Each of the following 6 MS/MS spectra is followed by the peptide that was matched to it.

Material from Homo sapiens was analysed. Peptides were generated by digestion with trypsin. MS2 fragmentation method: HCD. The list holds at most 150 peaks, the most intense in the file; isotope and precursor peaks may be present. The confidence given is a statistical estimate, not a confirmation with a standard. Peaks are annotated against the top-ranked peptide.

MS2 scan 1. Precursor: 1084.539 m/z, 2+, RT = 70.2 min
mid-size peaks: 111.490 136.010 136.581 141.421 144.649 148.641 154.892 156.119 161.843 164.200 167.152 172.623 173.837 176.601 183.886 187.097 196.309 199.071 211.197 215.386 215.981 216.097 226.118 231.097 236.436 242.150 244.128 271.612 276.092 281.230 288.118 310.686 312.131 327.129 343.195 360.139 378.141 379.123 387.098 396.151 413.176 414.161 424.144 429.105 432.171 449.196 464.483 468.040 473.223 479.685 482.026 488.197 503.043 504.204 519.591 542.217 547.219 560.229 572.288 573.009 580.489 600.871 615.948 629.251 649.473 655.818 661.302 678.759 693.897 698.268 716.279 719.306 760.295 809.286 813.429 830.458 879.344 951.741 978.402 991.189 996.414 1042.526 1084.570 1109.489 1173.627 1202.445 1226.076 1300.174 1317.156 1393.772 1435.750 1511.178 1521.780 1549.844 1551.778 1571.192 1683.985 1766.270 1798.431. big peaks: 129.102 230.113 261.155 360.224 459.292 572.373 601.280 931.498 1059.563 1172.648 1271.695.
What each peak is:
| m/z | ion |
|---|---|
| 129.102 | y1-H2O |
| 216.097 | SQ internal |
| 230.113 | QT internal |
| 231.097 | b2 |
| 242.150 | LQ internal |
| 244.128 | y2-NH3 |
| 261.155 | y2 |
| 288.118 | b3 |
| 327.129 | b4-H2O |
| 343.195 | y3-NH3 |
| 360.139 | TEE internal |
| 360.224 | y3 |
| 414.161 | b5-H2O |
| 432.171 | b5 |
| 459.292 | y4 |
| 473.223 | TEEL internal |
| 488.197 | QTEE internal |
| 542.217 | b6-H2O |
| 560.229 | b6 |
| 572.373 | y5 |
| 629.251 | b7-H2O |
| 716.279 | b8-H2O |
| 813.429 | y7-NH3 |
| 830.458 | y7 |
| 879.344 | b9-H2O |
| 931.498 | y8 |
| 978.402 | b10-H2O |
| 996.414 | b10 |
| 1042.526 | y9-NH3 |
| 1059.563 | y9 |
| 1172.648 | y10 |
Candidates:
* TQ(+0.98)GGSQSSYVLQTEELVVNK, 0.99
Bonds covered: 12 of 19

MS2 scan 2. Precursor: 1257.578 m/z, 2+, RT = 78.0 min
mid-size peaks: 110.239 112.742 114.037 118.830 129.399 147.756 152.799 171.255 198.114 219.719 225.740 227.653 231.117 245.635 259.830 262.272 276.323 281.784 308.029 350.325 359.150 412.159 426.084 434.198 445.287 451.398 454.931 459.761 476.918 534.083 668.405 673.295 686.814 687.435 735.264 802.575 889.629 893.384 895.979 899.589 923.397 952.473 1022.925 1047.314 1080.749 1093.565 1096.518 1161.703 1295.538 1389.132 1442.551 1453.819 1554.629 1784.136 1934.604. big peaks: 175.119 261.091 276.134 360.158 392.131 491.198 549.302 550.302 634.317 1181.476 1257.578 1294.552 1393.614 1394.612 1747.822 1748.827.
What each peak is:
| m/z | ion |
|---|---|
| 175.119 | y1 |
| 231.117 | b2 |
| 360.158 | b3 |
| 392.131 | MEM internal |
| 434.198 | y4 |
| 491.198 | b4 |
| 634.317 | y6 |
| 893.384 | y9 |
| 1181.476 | y11 |
| 1294.552 | y12 |
| 1393.614 | y13 |
| 1394.612 | y13 13C |
| 1747.822 | y17 |
| 1748.827 | y17 13C |
Candidates:
* VMEMFQPSAVVLQC(+57.02)GSDSLSGDR via the M+1 peak, 0.90
Bonds covered: 11 of 22

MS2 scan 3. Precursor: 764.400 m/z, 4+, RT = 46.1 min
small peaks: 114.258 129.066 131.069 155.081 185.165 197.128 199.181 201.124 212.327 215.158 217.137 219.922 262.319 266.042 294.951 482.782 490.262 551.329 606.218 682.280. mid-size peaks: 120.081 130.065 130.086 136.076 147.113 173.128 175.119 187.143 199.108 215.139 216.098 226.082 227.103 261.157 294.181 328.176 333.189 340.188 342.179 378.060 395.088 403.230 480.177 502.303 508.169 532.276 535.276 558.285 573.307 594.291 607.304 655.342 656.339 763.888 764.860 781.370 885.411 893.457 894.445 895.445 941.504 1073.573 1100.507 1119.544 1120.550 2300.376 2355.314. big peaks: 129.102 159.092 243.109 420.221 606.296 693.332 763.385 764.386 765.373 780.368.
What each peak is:
| m/z | ion |
|---|---|
| 159.092 | imm. W |
| 175.119 | y1 |
| 333.189 | y3 |
| 340.188 | PEL internal |
| 420.221 | y4 |
| 606.296 | y5 |
| 607.304 | y5 13C |
| 693.332 | y6 |
| 780.368 | y7 |
| 781.370 | y7 13C |
| 893.457 | y8 |
| 1119.544 | y10 |
| 1120.550 | y10 13C |
Candidates:
* QGKDLTVLDHTRPTALTSPELSSWSASR via the M+1 peak, 0.90
Bonds covered: 8 of 27

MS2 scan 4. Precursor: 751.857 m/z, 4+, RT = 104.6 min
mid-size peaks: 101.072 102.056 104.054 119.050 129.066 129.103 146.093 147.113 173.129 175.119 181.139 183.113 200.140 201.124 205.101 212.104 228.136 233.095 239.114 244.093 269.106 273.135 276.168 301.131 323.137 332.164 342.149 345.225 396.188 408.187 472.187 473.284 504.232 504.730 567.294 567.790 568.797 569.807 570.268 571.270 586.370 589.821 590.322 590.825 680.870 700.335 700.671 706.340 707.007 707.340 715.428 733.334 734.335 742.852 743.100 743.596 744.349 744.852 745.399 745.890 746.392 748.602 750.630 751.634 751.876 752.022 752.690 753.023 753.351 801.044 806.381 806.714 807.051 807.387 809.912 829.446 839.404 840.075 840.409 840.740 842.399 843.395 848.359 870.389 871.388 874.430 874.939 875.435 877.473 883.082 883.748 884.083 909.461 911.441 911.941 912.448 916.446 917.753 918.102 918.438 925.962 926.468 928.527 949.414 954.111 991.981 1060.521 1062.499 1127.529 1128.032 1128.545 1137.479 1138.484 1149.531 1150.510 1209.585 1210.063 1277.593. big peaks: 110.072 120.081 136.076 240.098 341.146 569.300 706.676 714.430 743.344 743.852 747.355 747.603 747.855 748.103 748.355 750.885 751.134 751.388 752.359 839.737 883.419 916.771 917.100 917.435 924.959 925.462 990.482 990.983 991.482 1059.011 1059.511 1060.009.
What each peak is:
| m/z | ion |
|---|---|
| 101.072 | a1 |
| 102.056 | imm. E |
| 104.054 | imm. M |
| 110.072 | imm. H |
| 120.081 | imm. F |
| 136.076 | imm. Y |
| 175.119 | y1 |
| 205.101 | TM-CO internal |
| 233.095 | TM internal |
| 239.114 | b2-H2O |
| 240.098 | b2-NH3 |
| 244.093 | DQ internal |
| 269.106 | HM internal |
| 273.135 | YH-CO internal |
| 301.131 | YH internal |
| 332.164 | TMV internal |
| 341.146 | b3-NH3 |
| 342.149 | b3-NH3 13C |
| 345.225 | y3 |
| 472.187 | b4-NH3 |
| 473.284 | y4 |
| 504.232 | b8-H2O^2+ |
| 504.730 | b8-NH3^2+ |
| 570.268 | b5-H2O |
| 571.270 | b5-H2O 13C |
| 586.370 | y5 |
| 680.870 | y11^2+ |
| 706.340 | y17^3+ |
| 706.676 | y17^3+ 13C |
| 707.007 | y17^3+ 13C2 |
| 707.340 | y17^3+ 13C3 |
| 714.430 | y6 |
| 715.428 | y6 13C |
| 733.334 | b6-H2O |
| 734.335 | b6-H2O 13C |
| 745.399 | y12^2+ |
| 747.355 | p-H2O^4+ |
| 747.603 | p-NH3^4+ |
| 747.855 | p-NH3^4+ 13C |
| 748.103 | p-NH3^4+ 13C2 |
| 748.355 | p-NH3^4+ 13C3 |
| 806.381 | y19^3+ |
| 806.714 | y19^3+ 13C |
| 807.051 | y19^3+ 13C2 |
| 807.387 | y19^3+ 13C3 |
| 809.912 | y13^2+ |
| 829.446 | y7 |
| 839.404 | y20^3+ |
| 839.737 | y20^3+ 13C |
| 840.075 | y20^3+ 13C2 |
| 840.409 | y20^3+ 13C3 |
| 870.389 | b7-H2O |
| 871.388 | b7-H2O 13C |
| 874.430 | y14^2+ |
| 874.939 | y14^2+ 13C |
| 875.435 | y14^2+ 13C2 |
| 883.082 | y21^3+ |
| 883.419 | y21^3+ 13C |
| 883.748 | y21^3+ 13C2 |
| 884.083 | y21^3+ 13C3 |
| 916.446 | y15-NH3^2+ |
| 916.771 | y22^3+ |
| 917.100 | y22^3+ 13C |
| 917.435 | y22^3+ 13C2 |
| 924.959 | y15^2+ |
| 925.462 | y15^2+ 13C |
| 925.962 | y15^2+ 13C2 |
| 926.468 | y15^2+ 13C3 |
| 928.527 | y8 |
| 990.482 | y16^2+ |
| 990.983 | y16^2+ 13C |
| 991.482 | y16^2+ 13C2 |
| 991.981 | y16^2+ 13C3 |
| 1059.011 | y17^2+ |
| 1059.511 | y17^2+ 13C |
| 1060.009 | y17^2+ 13C2 |
| 1127.529 | y18^2+ |
| 1128.032 | y18^2+ 13C |
| 1137.479 | b18-NH3^2+ |
Candidates:
* QQTMVYHHMTEEERFEVDQLQGLR, 0.99
Bonds covered: 19 of 23

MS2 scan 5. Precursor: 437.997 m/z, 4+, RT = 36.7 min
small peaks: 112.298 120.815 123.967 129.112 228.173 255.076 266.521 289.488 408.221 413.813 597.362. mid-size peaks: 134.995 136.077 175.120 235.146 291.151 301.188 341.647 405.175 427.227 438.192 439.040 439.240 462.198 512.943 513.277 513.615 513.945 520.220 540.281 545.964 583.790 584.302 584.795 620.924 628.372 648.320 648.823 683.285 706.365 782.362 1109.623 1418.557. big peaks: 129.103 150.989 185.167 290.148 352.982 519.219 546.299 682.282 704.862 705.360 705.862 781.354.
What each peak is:
| m/z | ion |
|---|---|
| 136.077 | imm. Y |
| 175.120 | y1 |
| 185.167 | a2 |
| 228.173 | VK internal |
| 290.148 | y2 |
| 291.151 | y2 13C |
| 341.647 | y6^2+ |
| 405.175 | y3 |
| 462.198 | y4 |
| 512.943 | y14^3+ |
| 513.277 | y14^3+ 13C |
| 513.615 | y14^3+ 13C2 |
| 513.945 | y14^3+ 13C3 |
| 519.219 | y5 |
| 520.220 | y5 13C |
| 540.281 | y10^2+ |
| 545.964 | y15^3+ |
| 648.320 | y12^2+ |
| 648.823 | y12^2+ 13C |
| 682.282 | y6 |
| 683.285 | y6 13C |
| 704.862 | y13^2+ |
| 705.360 | y13^2+ 13C |
| 705.862 | y13^2+ 13C2 |
| 706.365 | y13^2+ 13C3 |
| 781.354 | y7 |
| 782.362 | y7 13C |
Candidates:
* LVKLESGLKVYGGDDR, 0.99
Bonds covered: 12 of 15

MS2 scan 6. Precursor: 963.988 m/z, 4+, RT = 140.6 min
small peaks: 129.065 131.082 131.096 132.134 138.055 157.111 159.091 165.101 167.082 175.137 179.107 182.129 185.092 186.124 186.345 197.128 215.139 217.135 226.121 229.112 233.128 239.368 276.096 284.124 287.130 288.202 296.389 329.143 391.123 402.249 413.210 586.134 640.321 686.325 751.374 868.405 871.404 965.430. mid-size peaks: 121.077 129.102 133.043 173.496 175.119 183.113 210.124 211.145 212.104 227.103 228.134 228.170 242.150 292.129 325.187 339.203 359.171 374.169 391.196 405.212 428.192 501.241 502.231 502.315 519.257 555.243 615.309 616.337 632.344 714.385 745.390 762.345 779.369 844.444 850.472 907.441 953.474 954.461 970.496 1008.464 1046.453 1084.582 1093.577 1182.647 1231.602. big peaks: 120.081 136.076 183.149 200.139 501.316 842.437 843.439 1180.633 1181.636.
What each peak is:
| m/z | ion |
|---|---|
| 120.081 | imm. F |
| 133.043 | imm. C(cam) |
| 136.076 | imm. Y |
| 175.119 | y1 |
| 183.149 | PL-CO internal |
| 200.139 | a2 |
| 210.124 | b2-H2O |
| 211.145 | PL internal |
| 212.104 | NP internal |
| 226.121 | QP internal |
| 227.103 | PE internal |
| 228.134 | b2 |
| 228.170 | VK internal |
| 242.150 | QI internal |
| 288.202 | y2 |
| 292.129 | YQ internal |
| 325.187 | PLN internal |
| 329.143 | DVN internal |
| 339.203 | PLQ internal |
| 359.171 | PNF internal |
| 374.169 | b3-NH3 |
| 391.196 | b3 |
| 402.249 | y3 |
| 405.212 | YQI internal |
| 413.210 | y7-NH3^2+ |
| 501.241 | b4-H2O |
| 501.316 | y4 |
| 502.231 | b4-NH3 |
| 502.315 | y4 13C |
| 519.257 | b4 |
| 555.243 | PEDVN internal |
| 615.309 | b5-NH3 |
| 616.337 | y5 |
| 632.344 | b5 |
| 714.385 | b6-NH3 |
| 745.390 | y6 |
| 842.437 | y7 |
| 843.439 | y7 13C |
| 844.444 | y7 13C2 |
| 953.474 | y8-NH3 |
| 970.496 | y8 |
| 1180.633 | y10 |
| 1181.636 | y10 13C |
| 1182.647 | y10 13C2 |
Candidates:
* QVYQIVKPLNPNFC(+57.02)FLQC(+57.02)TSAYPLQPEDVNLR via the M+1 peak, 0.90
Bonds covered: 13 of 31